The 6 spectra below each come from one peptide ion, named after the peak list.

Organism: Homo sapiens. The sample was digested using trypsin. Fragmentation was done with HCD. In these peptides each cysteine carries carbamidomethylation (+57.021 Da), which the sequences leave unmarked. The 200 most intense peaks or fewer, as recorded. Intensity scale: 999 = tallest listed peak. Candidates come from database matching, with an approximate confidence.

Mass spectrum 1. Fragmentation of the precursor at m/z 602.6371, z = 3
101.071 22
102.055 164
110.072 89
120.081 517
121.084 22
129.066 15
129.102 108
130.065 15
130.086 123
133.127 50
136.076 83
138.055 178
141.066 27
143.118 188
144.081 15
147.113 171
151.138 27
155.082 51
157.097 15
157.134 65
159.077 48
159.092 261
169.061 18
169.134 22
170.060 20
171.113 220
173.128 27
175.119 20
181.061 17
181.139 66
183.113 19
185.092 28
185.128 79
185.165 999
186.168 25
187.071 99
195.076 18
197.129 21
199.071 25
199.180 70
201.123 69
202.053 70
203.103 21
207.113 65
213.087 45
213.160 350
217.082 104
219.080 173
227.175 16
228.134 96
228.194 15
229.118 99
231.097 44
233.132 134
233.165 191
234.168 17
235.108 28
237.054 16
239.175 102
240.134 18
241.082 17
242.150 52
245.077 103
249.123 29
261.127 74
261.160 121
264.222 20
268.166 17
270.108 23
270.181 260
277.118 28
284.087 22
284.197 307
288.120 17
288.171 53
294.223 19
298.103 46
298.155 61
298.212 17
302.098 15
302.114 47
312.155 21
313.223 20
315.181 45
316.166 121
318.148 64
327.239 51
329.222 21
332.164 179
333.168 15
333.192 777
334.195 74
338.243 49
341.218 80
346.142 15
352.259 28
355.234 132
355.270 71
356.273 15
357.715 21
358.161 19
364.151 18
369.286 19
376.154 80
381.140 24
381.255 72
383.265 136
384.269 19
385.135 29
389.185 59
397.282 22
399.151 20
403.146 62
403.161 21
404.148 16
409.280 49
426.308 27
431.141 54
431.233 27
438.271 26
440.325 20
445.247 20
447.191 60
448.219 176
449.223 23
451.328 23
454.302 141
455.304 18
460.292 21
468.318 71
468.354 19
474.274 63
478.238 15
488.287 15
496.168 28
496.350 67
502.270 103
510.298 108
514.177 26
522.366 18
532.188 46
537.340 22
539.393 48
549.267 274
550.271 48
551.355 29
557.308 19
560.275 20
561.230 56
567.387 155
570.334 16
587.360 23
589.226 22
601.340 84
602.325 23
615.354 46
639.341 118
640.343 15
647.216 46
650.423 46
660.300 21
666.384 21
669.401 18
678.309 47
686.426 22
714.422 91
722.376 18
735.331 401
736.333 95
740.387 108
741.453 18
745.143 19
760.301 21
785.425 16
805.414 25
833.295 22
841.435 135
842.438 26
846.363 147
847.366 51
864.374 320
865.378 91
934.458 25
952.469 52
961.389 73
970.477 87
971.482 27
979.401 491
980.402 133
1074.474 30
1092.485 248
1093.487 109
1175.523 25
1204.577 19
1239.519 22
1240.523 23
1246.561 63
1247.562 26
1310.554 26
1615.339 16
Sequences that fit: {"VLGILAM[Oxidation]IDEGETDWK": 0.99}
Modifications: oxidation on M7; Molecular formula: C80H128N18O27S; Precursor mass error: -1.2 ppm; Order taken from the database: V1-L2
Assignments:
147.113,y1+
333.192,y2+
448.219,y3+
549.267,y4+
678.309,y5+
735.331,y6+
864.374,y7+
979.401,y8+
1092.485,y9+
1239.519,y10+
1310.554,y11+
213.160,b2+
270.181,b3+
383.265,b4+
496.350,b5+
567.387,b6+
714.422,b7+
129.102,y1-H2O+
130.086,y1-NH3+
315.181,y2-H2O+
316.166,y2-NH3+
660.300,y5-H2O+
846.363,y7-H2O+
961.389,y8-H2O+
1074.474,y9-H2O+
1175.523,y10-CH4SO+
1246.561,y11-CH4SO+
650.423,b7-CH4SO+
185.165,a2+
355.270,a4+
468.354,a5+
539.393,a6+
686.426,a7+
143.118,int LG-CO
157.134,int LA-CO
159.077,int EG-CO
169.061,int EG-H2O
171.113,int LG
185.128,int LA
187.071,int EG
199.071,int TD-H2O
199.180,int IL-CO
201.123,int ID-CO
203.103,int ET-CO
213.087,int ET-H2O
217.082,int TD
219.080,int AM[Oxidation]
227.175,int IL
229.118,int ID
231.097,int ET
233.132,int M[Oxidation]I-CO
245.077,int DE
261.127,int M[Oxidation]I
270.108,int GET-H2O
284.087,int DEG-H2O
284.197,int LGI
288.120,int GET
298.212,int ILA
302.098,int DEG
302.114,int DW
332.164,int LAM[Oxidation]
355.234,int GILA
358.161,int IDE
376.154,int M[Oxidation]ID
397.282,int LGIL
403.146,int GETD
403.161,int TDW
431.141,int DEGE
445.247,int ILAM[Oxidation]
447.191,int AM[Oxidation]ID
102.055,E immonium
159.092,W immonium
186.168,a2+ isotope
333.168,int LAM[Oxidation] isotope
334.195,y2+ isotope
356.273,a4+ isotope
384.269,b4+ isotope
404.148,int GETD isotope
449.223,y3+ isotope
550.271,y4+ isotope
736.333,y6+ isotope
847.366,y7-H2O+ isotope
865.378,y7+ isotope
980.402,y8+ isotope
1093.487,y9+ isotope
1240.523,y10+ isotope
1247.562,y11-CH4SO+ isotope

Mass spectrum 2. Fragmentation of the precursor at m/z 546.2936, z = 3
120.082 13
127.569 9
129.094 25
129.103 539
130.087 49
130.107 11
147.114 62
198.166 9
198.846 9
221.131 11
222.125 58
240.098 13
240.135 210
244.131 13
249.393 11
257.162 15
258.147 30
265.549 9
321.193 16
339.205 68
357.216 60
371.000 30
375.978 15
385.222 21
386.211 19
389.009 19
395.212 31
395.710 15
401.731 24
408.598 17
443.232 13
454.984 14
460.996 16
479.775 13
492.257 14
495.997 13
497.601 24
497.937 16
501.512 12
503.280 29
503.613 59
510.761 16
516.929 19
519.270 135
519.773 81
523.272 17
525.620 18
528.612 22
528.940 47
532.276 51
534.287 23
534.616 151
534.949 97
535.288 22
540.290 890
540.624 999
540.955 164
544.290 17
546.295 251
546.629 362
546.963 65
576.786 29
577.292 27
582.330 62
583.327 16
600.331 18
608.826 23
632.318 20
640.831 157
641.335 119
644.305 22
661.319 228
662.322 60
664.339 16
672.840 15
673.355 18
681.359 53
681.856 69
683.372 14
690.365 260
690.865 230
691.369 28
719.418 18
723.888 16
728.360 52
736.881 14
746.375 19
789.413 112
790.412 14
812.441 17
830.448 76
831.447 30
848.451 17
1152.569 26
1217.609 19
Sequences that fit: {"EKVKDTFKEEQQK": 0.99}
Modifications: none; Molecular formula: C71H117N19O25; Precursor mass error: +7.4 ppm; Order taken from the database: T6-F7, E10-Q11
Assignments:
147.114,y1+
532.276,y4+
661.319,y5+
789.413,y6+
395.212,y6++
519.270,y8++
1152.569,y9+
576.786,y9++
640.831,y10++
690.365,y11++
503.280,y12+++
258.147,b2+
357.216,b3+
600.331,b5+
848.451,b7+
681.856,b11++
129.103,y1-H2O+
130.087,y1-NH3+
257.162,y2-H2O+
385.222,y3-H2O+
386.211,y3-NH3+
510.761,y8-NH3++
632.318,y10-NH3++
681.359,y11-H2O++
240.135,b2-H2O+
339.205,b3-H2O+
582.330,b5-H2O+
683.372,b6-H2O+
830.448,b7-H2O+
479.775,b8-H2O++
544.290,b9-H2O++
1217.609,b10-NH3+
608.826,b10-H2O++
672.840,b11-H2O++
736.881,b12-H2O++
540.290,prec-H2O+++
540.624,prec-NH3+++
546.295,prec+++
244.131,int KD
120.082,F immonium
130.107,y1-H2O+ isotope
395.710,y6++ isotope
519.773,y8++ isotope
540.955,prec-NH3+++ isotope
546.629,prec+++ isotope
546.963,prec+++ 2nd isotope
577.292,y9++ isotope
641.335,y10++ isotope
662.322,y5+ isotope
690.865,y11++ isotope
691.369,y11++ 2nd isotope
790.412,y6+ isotope
831.447,b7-H2O+ isotope

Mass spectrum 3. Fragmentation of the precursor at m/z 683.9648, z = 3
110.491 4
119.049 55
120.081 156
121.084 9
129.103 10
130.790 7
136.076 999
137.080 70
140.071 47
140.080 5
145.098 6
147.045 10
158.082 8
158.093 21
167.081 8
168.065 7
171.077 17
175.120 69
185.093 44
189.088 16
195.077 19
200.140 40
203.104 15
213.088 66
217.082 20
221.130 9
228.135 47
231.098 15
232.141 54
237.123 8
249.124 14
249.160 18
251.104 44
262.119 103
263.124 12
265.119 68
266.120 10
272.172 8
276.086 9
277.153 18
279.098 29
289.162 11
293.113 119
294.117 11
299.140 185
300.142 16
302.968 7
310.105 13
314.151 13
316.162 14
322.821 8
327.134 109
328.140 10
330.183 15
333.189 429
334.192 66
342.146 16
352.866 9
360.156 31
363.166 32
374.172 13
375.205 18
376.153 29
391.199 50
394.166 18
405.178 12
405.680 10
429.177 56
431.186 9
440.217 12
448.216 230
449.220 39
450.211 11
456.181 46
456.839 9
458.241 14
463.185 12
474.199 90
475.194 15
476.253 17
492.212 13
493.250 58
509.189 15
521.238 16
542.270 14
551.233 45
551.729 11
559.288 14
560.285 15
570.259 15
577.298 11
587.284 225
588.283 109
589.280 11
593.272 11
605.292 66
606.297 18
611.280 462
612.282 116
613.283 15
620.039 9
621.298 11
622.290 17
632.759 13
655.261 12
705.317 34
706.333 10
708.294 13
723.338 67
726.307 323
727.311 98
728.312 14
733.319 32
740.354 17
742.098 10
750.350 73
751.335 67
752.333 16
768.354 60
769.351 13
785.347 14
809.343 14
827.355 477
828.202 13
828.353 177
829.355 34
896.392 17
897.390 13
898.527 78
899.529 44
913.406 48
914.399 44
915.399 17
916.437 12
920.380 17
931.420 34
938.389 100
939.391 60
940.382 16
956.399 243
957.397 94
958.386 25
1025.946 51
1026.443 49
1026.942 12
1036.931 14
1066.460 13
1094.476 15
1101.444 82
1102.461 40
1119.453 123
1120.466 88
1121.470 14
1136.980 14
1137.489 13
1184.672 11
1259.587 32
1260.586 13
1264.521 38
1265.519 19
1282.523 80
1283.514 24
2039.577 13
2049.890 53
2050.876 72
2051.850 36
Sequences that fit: {"ETFNLYYYETDYDTGR": 0.99}
Modifications: none; Molecular formula: C93H124N20O33; Precursor mass error: +4.2 ppm; Order taken from the database: E1-T2, F3-N4
Assignments:
175.120,y1+
232.141,y2+
333.189,y3+
448.216,y4+
611.280,y5+
726.307,y6+
827.355,y7+
956.399,y8+
1119.453,y9+
1282.523,y10+
231.098,b2+
492.212,b4+
605.292,b5+
768.354,b6+
931.420,b7+
1094.476,b8+
158.093,y1-NH3+
316.162,y3-NH3+
431.186,y4-NH3+
593.272,y5-H2O+
708.294,y6-H2O+
809.343,y7-H2O+
405.178,y7-H2O++
938.389,y8-H2O+
1101.444,y9-H2O+
551.233,y9-H2O++
1264.521,y10-H2O+
632.759,y10-H2O++
213.088,b2-H2O+
360.156,b3-H2O+
474.199,b4-H2O+
587.284,b5-H2O+
750.350,b6-H2O+
751.335,b6-NH3+
913.406,b7-H2O+
203.104,a2+
577.298,a5+
189.088,int TD-CO
200.140,int NL-CO
217.082,int TD
221.130,int TF-CO
228.135,int NL
249.124,int TF
249.160,int LY-CO
251.104,int DY-CO
262.119,int FN
265.119,int YE-CO
277.153,int LY
279.098,int DY
293.113,int YE
299.140,int YY-CO
327.134,int YY
363.166,int TFN
375.205,int FNL
391.199,int NLY
440.217,int LYY
456.181,int YYE
476.253,int TFNL
509.189,int YETD
120.081,F immonium
136.076,Y immonium
121.084,F immonium isotope
137.080,Y immonium isotope
263.124,int FN isotope
266.120,int YE-CO isotope
294.117,int YE isotope
300.142,int YY-CO isotope
328.140,int YY isotope
334.192,y3+ isotope
405.680,y7-H2O++ isotope
449.220,y4+ isotope
551.729,y9-H2O++ isotope
588.283,b5-H2O+ isotope
606.297,b5+ isotope
612.282,y5+ isotope
613.283,y5+ 2nd isotope
727.311,y6+ isotope
728.312,y6+ 2nd isotope
752.333,b6-NH3+ isotope
769.351,b6+ isotope
828.353,y7+ isotope
829.355,y7+ 2nd isotope
939.391,y8-H2O+ isotope
957.397,y8+ isotope
1265.519,y10-H2O+ isotope

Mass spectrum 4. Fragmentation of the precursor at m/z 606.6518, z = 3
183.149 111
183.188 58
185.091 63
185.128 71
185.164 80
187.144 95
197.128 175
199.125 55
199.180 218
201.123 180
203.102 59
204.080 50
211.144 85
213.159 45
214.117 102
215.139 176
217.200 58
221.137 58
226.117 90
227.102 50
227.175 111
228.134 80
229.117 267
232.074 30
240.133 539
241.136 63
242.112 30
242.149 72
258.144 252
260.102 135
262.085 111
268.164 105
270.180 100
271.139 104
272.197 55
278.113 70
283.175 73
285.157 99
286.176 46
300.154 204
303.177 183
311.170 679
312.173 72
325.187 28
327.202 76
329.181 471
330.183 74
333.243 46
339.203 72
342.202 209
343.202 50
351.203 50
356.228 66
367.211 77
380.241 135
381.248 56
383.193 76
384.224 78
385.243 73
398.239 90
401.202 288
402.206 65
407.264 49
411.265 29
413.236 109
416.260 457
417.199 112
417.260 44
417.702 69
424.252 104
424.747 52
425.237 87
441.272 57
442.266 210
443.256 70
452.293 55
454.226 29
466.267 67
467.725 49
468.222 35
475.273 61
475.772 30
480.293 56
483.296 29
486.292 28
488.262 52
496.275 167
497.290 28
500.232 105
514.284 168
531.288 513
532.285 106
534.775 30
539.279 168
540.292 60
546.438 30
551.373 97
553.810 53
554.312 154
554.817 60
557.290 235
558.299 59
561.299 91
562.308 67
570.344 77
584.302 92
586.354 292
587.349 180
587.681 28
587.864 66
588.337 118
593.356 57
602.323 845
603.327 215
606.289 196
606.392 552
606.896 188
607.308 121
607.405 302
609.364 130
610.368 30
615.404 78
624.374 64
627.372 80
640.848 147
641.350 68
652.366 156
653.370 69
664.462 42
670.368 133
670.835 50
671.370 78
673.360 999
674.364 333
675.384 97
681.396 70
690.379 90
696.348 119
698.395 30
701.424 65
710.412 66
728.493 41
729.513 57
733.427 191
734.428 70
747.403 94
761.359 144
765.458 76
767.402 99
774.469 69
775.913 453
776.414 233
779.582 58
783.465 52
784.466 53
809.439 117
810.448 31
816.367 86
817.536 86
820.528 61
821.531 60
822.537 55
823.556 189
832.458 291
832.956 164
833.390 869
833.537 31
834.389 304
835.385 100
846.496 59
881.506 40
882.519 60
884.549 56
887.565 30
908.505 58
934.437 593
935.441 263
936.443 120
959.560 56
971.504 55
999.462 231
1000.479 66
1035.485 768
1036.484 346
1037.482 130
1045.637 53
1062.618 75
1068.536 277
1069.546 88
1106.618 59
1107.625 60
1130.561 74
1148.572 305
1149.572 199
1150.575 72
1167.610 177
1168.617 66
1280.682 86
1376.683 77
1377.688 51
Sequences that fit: {"[Carbamyl]-LTAIDILTTCAADIQR": 0.99}
Modifications: carbamylation on the N-terminus; Molecular formula: C76H132N22O27S; Precursor mass error: -0.9 ppm; Order taken from the database: L1-T2, Q15-R16
Assignments:
303.177,y2+
416.260,y3+
531.288,y4+
602.323,y5+
673.360,y6+
833.390,y7+
417.199,y7++
934.437,y8+
467.725,y8++
1035.485,y9+
1148.572,y10+
1376.683,y12+
258.144,b2+
329.181,b3+
442.266,b4+
557.290,b5+
670.368,b6+
783.465,b7+
816.367,y7-NH3+
1130.561,y10-H2O+
240.133,b2-H2O+
311.170,b3-H2O+
424.252,b4-H2O+
539.279,b5-H2O+
652.366,b6-H2O+
185.091,int TT-H2O
185.128,int AI
187.144,int LT-CO
197.128,int LT-H2O
199.180,int IL-CO
201.123,int ID-CO
203.102,int TT
204.080,int CA-CO
215.139,int LT
227.175,int IL
229.117,int ID
232.074,int CA
242.149,int IQ
262.085,int TC
268.164,int TAI-H2O
286.176,int TAI
300.154,int AID
342.202,int IDI
401.202,int TAID
413.236,int AIDI
241.136,b2-H2O+ isotope
312.173,b3-H2O+ isotope
330.183,b3+ isotope
402.206,int TAID isotope
417.260,y3+ isotope
417.702,y7++ isotope
468.222,y8++ isotope
603.327,y5+ isotope
653.370,b6-H2O+ isotope
671.370,b6+ isotope
674.364,y6+ isotope
834.389,y7+ isotope
835.385,y7+ 2nd isotope
935.441,y8+ isotope
936.443,y8+ 2nd isotope
1036.484,y9+ isotope
1037.482,y9+ 2nd isotope
1149.572,y10+ isotope
1150.575,y10+ 2nd isotope
1377.688,y12+ isotope

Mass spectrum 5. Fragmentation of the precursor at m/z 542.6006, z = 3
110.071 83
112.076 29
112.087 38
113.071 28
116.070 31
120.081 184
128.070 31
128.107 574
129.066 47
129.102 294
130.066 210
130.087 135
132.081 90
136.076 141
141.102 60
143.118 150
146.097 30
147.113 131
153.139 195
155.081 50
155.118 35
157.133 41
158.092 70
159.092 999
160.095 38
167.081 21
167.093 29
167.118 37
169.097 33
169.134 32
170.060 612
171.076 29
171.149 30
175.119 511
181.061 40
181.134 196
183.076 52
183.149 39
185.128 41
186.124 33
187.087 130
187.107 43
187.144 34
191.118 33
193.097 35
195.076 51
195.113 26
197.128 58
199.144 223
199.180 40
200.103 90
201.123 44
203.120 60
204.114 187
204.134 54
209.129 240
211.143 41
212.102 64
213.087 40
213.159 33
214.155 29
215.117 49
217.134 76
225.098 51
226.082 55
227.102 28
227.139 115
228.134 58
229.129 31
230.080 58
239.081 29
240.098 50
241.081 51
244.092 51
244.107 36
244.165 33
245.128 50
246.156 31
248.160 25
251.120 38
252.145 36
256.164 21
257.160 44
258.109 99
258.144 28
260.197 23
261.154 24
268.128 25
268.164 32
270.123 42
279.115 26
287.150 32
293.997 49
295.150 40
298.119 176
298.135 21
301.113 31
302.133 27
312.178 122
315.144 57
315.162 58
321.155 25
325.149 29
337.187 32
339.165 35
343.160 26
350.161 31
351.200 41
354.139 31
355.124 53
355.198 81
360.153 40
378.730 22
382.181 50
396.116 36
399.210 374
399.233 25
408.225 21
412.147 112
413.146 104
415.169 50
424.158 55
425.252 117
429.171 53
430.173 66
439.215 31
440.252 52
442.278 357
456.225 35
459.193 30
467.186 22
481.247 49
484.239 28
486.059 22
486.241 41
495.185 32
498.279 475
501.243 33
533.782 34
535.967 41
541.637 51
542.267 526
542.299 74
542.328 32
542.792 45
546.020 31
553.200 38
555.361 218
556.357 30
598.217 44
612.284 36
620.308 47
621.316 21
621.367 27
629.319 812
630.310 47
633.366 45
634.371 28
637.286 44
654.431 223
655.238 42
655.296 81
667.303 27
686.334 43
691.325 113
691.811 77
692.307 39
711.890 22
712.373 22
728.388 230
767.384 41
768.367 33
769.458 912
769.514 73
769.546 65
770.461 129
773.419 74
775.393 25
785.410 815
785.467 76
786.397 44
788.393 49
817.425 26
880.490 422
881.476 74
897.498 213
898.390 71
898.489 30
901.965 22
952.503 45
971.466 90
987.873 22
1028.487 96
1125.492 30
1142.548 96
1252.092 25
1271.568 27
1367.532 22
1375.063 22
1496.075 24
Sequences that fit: {"[Acetyl]-LAQENGWGVMVSHR": 0.99}
Modifications: acetylation on the N-terminus; Molecular formula: C70H108N22O21S; Precursor mass error: +1.2 ppm; Order taken from the database: L1-A2, N5-W7
Assignments:
175.119,y1+
312.178,y2+
399.210,y3+
498.279,y4+
629.319,y5+
315.162,y5++
728.388,y6+
785.410,y7+
1142.548,y10+
227.139,b2+
355.198,b3+
484.239,b4+
158.092,y1-NH3+
295.150,y2-NH3+
382.181,y3-NH3+
481.247,y4-NH3+
691.325,y12-H2O++
691.811,y12-NH3++
209.129,b2-H2O+
337.187,b3-H2O+
128.107,a1+
199.144,a2+
169.097,int VS-H2O
187.107,int VS
200.103,int AQ
225.098,int SH
226.082,int EN-H2O
240.098,int QE-H2O
244.092,int EN
244.107,int GW
258.109,int QE
301.113,int ENG
415.169,int NGWG
429.171,int QENG
110.071,H immonium
112.087,R-NH3 immonium
159.092,W immonium
160.095,W immonium isotope
692.307,y12-NH3++ isotope

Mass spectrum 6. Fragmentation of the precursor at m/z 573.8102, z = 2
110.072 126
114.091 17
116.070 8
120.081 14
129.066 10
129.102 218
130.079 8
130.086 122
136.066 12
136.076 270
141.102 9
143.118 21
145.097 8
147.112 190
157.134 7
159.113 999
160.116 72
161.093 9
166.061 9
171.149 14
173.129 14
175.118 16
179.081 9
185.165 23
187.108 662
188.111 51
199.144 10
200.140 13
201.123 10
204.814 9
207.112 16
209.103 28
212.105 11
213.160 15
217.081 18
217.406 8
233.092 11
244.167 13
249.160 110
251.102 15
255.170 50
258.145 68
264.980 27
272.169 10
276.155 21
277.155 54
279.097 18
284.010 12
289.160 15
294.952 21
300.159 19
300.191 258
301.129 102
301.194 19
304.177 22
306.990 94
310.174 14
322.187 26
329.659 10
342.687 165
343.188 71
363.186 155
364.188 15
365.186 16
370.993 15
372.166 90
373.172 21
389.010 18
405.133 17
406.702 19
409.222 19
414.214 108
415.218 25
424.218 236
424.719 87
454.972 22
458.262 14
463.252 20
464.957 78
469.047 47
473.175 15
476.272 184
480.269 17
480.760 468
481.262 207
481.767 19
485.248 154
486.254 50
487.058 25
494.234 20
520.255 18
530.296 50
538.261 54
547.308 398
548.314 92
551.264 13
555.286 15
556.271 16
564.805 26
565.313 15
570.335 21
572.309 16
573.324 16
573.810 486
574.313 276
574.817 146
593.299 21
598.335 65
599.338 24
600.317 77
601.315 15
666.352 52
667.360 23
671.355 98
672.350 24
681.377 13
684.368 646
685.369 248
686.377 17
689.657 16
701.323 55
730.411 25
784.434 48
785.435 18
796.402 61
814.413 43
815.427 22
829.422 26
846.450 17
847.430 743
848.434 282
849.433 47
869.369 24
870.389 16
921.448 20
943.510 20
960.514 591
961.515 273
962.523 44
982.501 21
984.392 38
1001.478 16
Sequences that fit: {"SVIYHALSQ[Deamidated]K": 0.99}
Modifications: deamidation on Q9; Molecular formula: C52H83N13O16; Precursor mass error: -1.9 ppm; Order taken from the database: none
Assignments:
147.112,y1+
276.155,y2+
363.186,y3+
476.272,y4+
547.308,y5+
684.368,y6+
342.687,y6++
847.430,y7+
424.218,y7++
960.514,y8+
480.760,y8++
530.296,y9++
187.108,b2+
300.191,b3+
463.252,b4+
600.317,b5+
671.355,b6+
784.434,b7+
129.102,y1-H2O+
130.086,y1-NH3+
258.145,y2-H2O+
458.262,y4-H2O+
666.352,y6-H2O+
829.422,y7-H2O+
982.501,b9-H2O+
159.113,a2+
564.805,prec-H2O++
573.810,prec++
173.129,int LS-CO
185.165,int VI-CO
201.123,int LS
209.103,int HA
213.160,int VI
217.081,int SQ[Deamidated]
249.160,int IY-CO
277.155,int IY
301.129,int YH
322.187,int HAL
372.166,int YHA
409.222,int HALS
414.214,int IYH
485.248,int IYHA
110.072,H immonium
136.076,Y immonium
160.116,a2+ isotope
188.111,b2+ isotope
301.194,b3+ isotope
343.188,y6++ isotope
364.188,y3+ isotope
373.172,int YHA isotope
415.218,int IYH isotope
424.719,y7++ isotope
481.262,y8++ isotope
481.767,y8++ 2nd isotope
486.254,int IYHA isotope
548.314,y5+ isotope
574.313,prec++ isotope
574.817,prec++ 2nd isotope
601.315,b5+ isotope
667.360,y6-H2O+ isotope
685.369,y6+ isotope
686.377,y6+ 2nd isotope
785.435,b7+ isotope
848.434,y7+ isotope
849.433,y7+ 2nd isotope
961.515,y8+ isotope
962.523,y8+ 2nd isotope